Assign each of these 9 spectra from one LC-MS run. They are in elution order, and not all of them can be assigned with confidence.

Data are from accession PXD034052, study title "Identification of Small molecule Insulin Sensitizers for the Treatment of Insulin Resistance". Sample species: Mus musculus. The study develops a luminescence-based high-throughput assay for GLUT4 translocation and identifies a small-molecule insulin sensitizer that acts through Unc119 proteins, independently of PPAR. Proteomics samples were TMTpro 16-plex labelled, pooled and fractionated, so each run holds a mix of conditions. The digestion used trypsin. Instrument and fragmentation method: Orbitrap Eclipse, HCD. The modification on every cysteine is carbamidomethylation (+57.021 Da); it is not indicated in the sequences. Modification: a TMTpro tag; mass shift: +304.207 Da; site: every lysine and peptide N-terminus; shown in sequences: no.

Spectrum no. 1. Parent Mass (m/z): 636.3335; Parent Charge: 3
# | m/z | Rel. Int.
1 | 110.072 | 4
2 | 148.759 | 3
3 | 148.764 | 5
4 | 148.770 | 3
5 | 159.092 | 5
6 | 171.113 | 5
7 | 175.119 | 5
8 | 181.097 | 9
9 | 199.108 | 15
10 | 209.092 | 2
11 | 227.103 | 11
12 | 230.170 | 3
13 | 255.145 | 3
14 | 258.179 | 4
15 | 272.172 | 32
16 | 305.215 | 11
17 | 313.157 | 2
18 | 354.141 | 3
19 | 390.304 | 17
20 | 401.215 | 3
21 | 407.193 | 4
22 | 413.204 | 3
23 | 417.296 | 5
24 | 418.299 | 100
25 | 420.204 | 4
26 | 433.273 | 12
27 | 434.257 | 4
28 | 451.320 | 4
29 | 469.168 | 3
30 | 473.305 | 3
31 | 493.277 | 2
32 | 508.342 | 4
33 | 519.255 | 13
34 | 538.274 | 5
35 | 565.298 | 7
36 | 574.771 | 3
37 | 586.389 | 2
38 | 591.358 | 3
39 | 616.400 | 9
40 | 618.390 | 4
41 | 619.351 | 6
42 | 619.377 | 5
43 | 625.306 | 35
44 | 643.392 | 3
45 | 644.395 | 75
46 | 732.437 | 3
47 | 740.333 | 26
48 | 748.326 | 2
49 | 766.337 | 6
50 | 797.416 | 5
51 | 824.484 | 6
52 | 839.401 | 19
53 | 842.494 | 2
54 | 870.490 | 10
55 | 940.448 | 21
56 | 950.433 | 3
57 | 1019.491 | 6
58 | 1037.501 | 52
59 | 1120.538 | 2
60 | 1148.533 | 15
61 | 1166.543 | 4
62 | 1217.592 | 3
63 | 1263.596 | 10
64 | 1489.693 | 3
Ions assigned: b1 at 418.299; b3 at 644.395; y9 at 1037.501; y5 at 625.306; y2 at 272.172; y6 at 740.333; y8 at 940.448; y7 at 839.401; a1 at 390.304; y10-18 at 1148.533; PT internal at 199.108; y9^2 at 519.255; PE internal at 227.103; cleaved tag at 305.215; y11 at 1263.596; b5 at 870.490; PT-18 internal at 181.097; a3 at 616.400; y9-18 at 1019.491; y4 at 538.274; PT-28 internal at 171.113; y1 at 175.119; immonium H at 110.072; y7^2 at 420.204; y10 at 1166.543; DSHE internal at 469.168; SHE internal at 354.141; PTVD internal at 413.204; y3 at 401.215; y2-17 at 255.145; y10-18^2 at 574.771; y13 at 1489.693; y5^2 at 313.157; a5 at 842.494; PE-18 internal at 209.092
Ranking:
- IPEPT[+27.9949]PTVDSHEPR (prob. 90%)
Bond coverage: 12 of 13 | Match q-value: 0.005 | Precursor neutral mass: 1905.979 Da

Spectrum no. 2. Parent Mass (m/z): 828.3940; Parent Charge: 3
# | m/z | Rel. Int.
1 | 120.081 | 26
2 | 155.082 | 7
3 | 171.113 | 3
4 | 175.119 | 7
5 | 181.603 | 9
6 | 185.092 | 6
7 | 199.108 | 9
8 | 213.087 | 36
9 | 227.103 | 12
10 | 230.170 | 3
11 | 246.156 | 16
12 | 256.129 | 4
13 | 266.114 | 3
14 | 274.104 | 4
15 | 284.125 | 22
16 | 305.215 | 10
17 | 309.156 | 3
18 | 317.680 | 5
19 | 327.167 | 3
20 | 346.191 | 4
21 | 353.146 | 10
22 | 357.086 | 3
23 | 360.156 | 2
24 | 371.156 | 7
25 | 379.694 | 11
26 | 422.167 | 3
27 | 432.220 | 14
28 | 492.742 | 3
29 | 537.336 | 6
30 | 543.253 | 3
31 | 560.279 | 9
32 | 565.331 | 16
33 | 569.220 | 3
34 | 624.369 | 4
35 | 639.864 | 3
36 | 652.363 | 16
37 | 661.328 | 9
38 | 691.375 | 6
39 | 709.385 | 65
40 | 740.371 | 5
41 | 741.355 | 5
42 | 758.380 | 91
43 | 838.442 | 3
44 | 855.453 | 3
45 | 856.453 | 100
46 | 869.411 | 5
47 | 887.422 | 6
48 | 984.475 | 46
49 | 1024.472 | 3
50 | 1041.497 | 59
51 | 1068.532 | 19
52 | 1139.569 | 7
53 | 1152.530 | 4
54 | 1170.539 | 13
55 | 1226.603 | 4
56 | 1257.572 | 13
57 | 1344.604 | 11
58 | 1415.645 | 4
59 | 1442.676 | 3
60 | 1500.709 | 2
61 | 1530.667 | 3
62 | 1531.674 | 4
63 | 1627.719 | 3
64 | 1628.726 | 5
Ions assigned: b5 at 856.453; y7 at 758.380; b4 at 709.385; y10 at 1041.497; y9 at 984.475; PD internal at 213.087; immonium F at 120.081; PDA internal at 284.125; b7 at 1068.532; b3 at 652.363; y2 at 246.156; b2 at 565.331; y4 at 432.220; y11 at 1170.539; y12 at 1257.572; PE internal at 227.103; y7^2 at 379.694; y13 at 1344.604; cleaved tag at 305.215; y5 at 560.279; y6 at 661.328; PT internal at 199.108; GP internal at 155.082; y1 at 175.119; PDAS internal at 371.156; b8 at 1139.569; b4-18 at 691.375; PD-28 internal at 185.092; a2 at 537.336; y8 at 887.422; y7-17 at 741.355; y16 13C at 1628.726; y8-18 at 869.411; y7-18 at 740.371; y11-18 at 1152.530; b9 at 1226.603; DAS internal at 274.104; y15 13C at 1531.674; y14 at 1415.645; a3 at 624.369; PTQ internal at 327.167; y16 at 1627.719; PT-28 internal at 171.113; y5-17 at 543.253; y10-17 at 1024.472; y15 at 1530.667; PTQ-18 internal at 309.156; b5-18 at 838.442; b11 at 1442.676; y9^2 at 492.742; FPD internal at 360.156
Ranking:
- PYSGFPDASSEGPEPTQGEAR (prob. 99%)
Bond coverage: 18 of 20 | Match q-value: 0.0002 | Precursor neutral mass: 2482.160 Da

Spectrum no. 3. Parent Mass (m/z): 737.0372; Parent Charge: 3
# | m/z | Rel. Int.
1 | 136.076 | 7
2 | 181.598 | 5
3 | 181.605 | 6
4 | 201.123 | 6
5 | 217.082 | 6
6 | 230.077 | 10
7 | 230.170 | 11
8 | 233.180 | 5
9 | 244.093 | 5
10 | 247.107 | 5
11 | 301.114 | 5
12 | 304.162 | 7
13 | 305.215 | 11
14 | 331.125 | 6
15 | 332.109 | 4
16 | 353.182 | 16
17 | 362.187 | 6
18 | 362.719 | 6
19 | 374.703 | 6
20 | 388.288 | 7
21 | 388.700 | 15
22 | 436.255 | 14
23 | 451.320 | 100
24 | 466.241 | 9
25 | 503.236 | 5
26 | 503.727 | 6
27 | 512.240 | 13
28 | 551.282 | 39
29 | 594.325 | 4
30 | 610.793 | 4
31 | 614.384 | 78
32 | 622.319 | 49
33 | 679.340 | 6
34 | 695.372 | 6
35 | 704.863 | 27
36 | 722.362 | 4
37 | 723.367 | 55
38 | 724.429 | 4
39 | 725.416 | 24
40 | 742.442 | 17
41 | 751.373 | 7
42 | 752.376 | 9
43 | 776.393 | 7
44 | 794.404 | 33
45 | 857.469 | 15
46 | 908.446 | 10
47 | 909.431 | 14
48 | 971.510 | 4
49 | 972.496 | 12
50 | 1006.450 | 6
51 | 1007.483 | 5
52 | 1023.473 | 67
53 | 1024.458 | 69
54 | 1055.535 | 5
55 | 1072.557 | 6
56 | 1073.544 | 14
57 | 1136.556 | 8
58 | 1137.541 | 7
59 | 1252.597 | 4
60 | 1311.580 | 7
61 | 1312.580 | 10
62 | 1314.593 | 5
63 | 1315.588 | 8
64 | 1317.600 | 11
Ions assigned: y1 at 451.320; y2 at 614.384; b7 at 1023.473; b4 at 723.367; b3 at 622.319; b2 at 551.282; b5 at 794.404; y3-17 at 725.416; y3 at 742.442; y4 at 857.469; b1 at 436.255; y6 at 1073.544; y5 at 972.496; cleaved tag at 305.215; ND internal at 230.077; b6 at 908.446; b8 at 1136.556; b5-18 at 776.393; immonium Y at 136.076; TN[+0.9840] internal at 217.082; b7-17 at 1006.450; a4 at 695.372; y6-18 at 1055.535; AND internal at 301.114; DQ internal at 244.093; a3 at 594.325; TN[+0.9840]D internal at 332.109; y3-18 at 724.429
Ranking:
- MDATANDITN[+0.9840]DQYK (prob. 98%)
Bond coverage: 13 of 13 | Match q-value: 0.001 | Precursor neutral mass: 2208.090 Da

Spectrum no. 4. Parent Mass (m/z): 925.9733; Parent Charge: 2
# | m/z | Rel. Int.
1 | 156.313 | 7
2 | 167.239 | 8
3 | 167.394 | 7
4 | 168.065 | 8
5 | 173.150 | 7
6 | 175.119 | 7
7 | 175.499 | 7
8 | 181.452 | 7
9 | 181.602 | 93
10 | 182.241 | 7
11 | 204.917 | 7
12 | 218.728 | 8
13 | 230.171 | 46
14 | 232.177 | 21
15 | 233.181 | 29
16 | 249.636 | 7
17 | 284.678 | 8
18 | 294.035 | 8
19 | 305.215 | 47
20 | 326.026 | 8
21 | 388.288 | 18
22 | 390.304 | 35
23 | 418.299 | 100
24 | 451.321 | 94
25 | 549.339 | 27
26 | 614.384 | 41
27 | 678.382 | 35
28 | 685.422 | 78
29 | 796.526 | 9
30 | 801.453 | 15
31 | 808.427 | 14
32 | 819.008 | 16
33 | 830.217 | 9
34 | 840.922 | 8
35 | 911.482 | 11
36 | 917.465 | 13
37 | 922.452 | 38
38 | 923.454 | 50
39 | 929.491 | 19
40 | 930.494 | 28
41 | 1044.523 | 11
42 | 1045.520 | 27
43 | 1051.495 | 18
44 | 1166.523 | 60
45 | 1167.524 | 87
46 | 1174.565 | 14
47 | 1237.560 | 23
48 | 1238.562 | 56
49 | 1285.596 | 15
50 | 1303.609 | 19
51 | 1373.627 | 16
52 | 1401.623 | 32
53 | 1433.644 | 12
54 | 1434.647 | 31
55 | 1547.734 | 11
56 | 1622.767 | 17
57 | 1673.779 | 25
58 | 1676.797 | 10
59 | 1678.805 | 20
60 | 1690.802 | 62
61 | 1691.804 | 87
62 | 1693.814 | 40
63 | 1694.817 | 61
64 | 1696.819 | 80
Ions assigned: b1 at 418.299; y1 at 451.321; y3 at 685.422; b7 at 1166.523; cleaved tag at 305.215; y2 at 614.384; b5 at 922.452; a1 at 390.304; b3 at 678.382; b2 at 549.339; b8 at 1237.560; y5 at 929.491; b6 at 1051.495; precursor-17^2 at 917.465; y9 at 1433.644; y5-18 at 911.482; y6 at 1044.523
Ranking:
- LMEEDEDAYK (prob. 99%)
Bond coverage: 9 of 9 | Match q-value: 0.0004 | Precursor neutral mass: 1849.932 Da

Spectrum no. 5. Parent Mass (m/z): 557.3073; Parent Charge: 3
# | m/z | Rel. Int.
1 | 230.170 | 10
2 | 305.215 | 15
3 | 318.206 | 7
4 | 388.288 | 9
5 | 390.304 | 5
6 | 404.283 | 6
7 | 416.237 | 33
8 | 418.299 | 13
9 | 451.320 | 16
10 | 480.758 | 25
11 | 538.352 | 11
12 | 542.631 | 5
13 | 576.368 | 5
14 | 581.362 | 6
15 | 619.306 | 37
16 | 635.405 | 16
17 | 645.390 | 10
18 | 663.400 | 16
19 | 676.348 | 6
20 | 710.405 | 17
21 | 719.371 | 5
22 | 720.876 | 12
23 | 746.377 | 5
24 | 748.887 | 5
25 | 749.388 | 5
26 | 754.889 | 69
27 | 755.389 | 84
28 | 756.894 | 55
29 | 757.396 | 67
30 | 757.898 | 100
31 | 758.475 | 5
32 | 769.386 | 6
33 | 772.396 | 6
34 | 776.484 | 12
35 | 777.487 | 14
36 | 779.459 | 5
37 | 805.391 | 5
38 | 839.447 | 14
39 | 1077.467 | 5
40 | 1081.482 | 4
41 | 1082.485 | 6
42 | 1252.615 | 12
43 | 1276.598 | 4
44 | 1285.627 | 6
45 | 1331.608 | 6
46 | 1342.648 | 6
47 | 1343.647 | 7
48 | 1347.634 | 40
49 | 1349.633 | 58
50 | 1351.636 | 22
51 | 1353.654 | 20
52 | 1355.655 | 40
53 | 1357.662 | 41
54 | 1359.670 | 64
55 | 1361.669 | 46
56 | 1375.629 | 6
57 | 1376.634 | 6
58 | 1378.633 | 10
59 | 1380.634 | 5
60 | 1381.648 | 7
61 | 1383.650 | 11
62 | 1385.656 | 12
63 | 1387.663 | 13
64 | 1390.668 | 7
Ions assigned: none
Ranking: not identified
Precursor neutral mass: 1668.900 Da

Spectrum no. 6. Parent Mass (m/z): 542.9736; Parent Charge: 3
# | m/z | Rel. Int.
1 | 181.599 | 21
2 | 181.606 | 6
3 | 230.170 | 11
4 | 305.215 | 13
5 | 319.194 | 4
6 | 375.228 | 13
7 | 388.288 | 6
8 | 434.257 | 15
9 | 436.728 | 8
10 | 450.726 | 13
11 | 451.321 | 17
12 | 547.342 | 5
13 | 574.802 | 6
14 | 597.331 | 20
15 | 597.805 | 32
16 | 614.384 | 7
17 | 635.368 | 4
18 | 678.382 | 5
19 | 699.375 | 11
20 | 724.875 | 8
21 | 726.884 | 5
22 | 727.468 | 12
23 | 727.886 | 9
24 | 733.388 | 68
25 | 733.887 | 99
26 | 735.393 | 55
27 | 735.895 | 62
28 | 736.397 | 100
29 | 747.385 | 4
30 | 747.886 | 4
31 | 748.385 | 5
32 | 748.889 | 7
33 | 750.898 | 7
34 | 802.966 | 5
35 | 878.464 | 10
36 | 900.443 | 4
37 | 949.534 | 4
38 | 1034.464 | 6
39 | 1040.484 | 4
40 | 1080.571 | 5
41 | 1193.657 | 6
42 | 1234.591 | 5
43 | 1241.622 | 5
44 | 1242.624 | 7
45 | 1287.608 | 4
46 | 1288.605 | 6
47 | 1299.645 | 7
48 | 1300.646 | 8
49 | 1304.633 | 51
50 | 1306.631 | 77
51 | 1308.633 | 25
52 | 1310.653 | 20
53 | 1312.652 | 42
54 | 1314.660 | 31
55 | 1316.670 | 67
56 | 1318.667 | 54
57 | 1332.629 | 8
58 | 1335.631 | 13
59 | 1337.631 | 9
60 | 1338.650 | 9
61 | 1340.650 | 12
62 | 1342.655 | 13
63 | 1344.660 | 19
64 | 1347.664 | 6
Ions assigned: y7^2 at 597.331; y1 at 451.321; b1 at 434.257; cleaved tag at 305.215; y3 at 727.468; y2 at 614.384; y7 at 1193.657; b2 at 547.342; b3 at 678.382; y6 at 1080.571; y5 at 949.534; b5 at 900.443
Ranking:
- EIMAEIYK with a sodium ion in place of a proton (+21.982 Da) (unlocalised) (prob. 40%)
- something else (prob. 60%)
Precursor neutral mass: 1625.899 Da

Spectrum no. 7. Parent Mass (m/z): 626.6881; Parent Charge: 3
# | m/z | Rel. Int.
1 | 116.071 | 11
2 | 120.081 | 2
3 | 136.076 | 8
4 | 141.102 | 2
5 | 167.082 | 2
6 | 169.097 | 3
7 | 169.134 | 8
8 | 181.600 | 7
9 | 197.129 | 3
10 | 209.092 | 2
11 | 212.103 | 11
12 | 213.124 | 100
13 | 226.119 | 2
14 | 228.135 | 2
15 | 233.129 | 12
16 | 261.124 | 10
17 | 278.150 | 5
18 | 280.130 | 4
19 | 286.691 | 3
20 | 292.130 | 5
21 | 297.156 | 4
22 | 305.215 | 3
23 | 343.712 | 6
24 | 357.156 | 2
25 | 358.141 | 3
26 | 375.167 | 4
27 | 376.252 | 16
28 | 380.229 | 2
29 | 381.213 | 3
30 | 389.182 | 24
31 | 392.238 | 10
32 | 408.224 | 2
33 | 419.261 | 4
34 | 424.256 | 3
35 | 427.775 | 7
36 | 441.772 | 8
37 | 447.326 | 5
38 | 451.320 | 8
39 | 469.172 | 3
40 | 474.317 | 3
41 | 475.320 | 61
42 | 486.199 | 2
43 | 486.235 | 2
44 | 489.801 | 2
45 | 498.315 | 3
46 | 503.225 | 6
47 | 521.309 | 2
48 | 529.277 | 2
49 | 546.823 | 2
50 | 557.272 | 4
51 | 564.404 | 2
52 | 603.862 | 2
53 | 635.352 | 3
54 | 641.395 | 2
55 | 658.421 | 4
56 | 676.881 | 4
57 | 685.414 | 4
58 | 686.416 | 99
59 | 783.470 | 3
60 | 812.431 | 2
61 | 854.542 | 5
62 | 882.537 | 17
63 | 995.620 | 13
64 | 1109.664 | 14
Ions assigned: y2 at 213.124; b4 at 686.416; b2 at 475.320; PYQ internal at 389.182; b6 at 882.537; b1 at 376.252; b8 at 1109.664; b7 at 995.620; PY-28 internal at 233.129; PN internal at 212.103; y1 at 116.071; PY internal at 261.124; VP-28 internal at 169.134; immonium Y at 136.076; NPYQ internal at 503.225; a6 at 854.542; a2 at 447.326; YQ internal at 292.130; a4 at 658.421; QPA internal at 297.156; NPY internal at 375.167; PYQPA internal at 557.272; PNPVIN internal at 635.352; VP internal at 197.129; NPVI internal at 424.256; y4 at 381.213; cleaved tag at 305.215; b5 at 783.470; PA internal at 169.097; VPNP internal at 408.224; QP internal at 226.119; IN internal at 228.135; PYQP internal at 486.235; PA-28 internal at 141.102; PNPVI internal at 521.309
Ranking:
- AVPNPVINPYQPAPP (prob. 99%)
Bond coverage: 10 of 14 | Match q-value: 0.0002 | Precursor neutral mass: 1877.042 Da

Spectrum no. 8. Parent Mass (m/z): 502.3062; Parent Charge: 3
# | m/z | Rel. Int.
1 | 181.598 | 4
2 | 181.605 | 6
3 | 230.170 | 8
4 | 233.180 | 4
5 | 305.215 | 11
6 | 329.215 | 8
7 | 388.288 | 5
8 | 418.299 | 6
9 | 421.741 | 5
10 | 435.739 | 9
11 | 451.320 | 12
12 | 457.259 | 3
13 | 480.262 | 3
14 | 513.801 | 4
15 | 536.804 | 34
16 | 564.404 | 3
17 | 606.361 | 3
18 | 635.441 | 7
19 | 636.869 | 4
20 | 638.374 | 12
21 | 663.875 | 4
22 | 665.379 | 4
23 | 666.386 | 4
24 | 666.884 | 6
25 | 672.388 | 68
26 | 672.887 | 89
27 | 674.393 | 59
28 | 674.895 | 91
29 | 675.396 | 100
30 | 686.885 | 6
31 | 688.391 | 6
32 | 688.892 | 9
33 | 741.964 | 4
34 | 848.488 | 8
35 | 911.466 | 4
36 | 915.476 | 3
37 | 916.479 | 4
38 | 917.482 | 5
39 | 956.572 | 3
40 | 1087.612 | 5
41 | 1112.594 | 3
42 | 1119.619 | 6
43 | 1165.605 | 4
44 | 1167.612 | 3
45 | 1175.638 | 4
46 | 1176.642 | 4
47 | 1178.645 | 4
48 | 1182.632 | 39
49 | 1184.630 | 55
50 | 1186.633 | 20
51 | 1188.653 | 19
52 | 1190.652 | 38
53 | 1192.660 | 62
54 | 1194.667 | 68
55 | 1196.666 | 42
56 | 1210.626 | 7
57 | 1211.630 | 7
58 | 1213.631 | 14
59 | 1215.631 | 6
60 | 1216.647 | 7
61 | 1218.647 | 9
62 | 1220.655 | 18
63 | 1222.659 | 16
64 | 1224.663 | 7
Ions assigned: y1 at 451.320; cleaved tag at 305.215; y3 at 635.441; b1 at 418.299; y7 at 1087.612; y6 at 956.572; y2 at 564.404; b3 at 606.361
Ranking:
- LMGLEALK + a sodium ion in place of a proton (+21.982 Da) (site open) (prob. 40%)
- something else (prob. 60%)
Precursor neutral mass: 1503.897 Da

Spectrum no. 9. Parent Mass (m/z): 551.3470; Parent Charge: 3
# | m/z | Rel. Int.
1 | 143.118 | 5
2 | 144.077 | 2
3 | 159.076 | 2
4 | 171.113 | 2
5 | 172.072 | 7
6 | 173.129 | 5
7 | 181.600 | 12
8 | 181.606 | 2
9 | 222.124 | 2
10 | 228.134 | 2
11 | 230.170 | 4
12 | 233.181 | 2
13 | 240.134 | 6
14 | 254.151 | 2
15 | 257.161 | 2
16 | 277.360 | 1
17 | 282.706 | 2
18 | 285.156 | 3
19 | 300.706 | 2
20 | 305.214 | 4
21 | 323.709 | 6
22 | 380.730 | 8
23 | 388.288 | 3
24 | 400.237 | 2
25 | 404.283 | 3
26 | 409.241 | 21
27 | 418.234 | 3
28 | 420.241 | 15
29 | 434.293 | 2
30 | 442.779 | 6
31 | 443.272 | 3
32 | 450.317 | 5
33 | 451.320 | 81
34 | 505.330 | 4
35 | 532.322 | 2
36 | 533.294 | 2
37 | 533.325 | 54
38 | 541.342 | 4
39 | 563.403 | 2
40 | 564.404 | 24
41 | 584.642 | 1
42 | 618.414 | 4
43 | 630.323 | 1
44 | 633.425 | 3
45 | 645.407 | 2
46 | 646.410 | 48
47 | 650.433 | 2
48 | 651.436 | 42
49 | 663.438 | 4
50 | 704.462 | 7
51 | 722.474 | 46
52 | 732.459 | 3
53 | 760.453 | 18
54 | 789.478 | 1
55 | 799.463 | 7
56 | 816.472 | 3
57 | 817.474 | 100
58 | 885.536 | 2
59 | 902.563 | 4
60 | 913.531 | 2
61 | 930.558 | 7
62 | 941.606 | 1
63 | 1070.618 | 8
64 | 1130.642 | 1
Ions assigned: b5 at 817.474; y1 at 451.320; b2 at 533.325; b3 at 646.410; y4 at 722.474; y3 at 651.436; y2 at 564.404; b4 at 760.453; b1 at 420.241; b8-18 at 1070.618; b6 at 930.558; y4-18 at 704.462; b5-18 at 799.463; NG internal at 172.072; GI-28 internal at 143.118; cleaved tag at 305.214; a3 at 618.414; a2 at 505.330; a6 at 902.563; ING internal at 285.156; y3-18 at 633.425; a4 at 732.459; AS internal at 159.076; NG-28 internal at 144.077; GI internal at 171.113; y2^2 at 282.706; b6-17 at 913.531; y1-17 at 434.293; IN internal at 228.134; a5 at 789.478
Ranking:
- DLINGIASLK (prob. 99%)
Bond coverage: 9 of 9 | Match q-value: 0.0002 | Precursor neutral mass: 1651.019 Da